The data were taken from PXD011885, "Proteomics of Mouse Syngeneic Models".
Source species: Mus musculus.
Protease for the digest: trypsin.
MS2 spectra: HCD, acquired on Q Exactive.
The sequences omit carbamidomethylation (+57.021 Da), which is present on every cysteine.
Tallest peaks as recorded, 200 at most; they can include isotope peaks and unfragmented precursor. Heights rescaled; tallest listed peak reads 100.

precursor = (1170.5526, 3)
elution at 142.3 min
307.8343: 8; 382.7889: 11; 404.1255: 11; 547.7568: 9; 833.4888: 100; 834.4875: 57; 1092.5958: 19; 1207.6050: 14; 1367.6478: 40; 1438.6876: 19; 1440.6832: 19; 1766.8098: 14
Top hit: GWQELAGHLGYQAEAVETMACDQMPAYTLLR
Probability correct: 60%
Peak identities: {"833.4888": "y7", "1092.5958": "y9", "1207.6050": "y10", "1367.6478": "y11", "1438.6876": "y12", "404.1255": "internal CDQ", "834.4875": "y7 isotope"}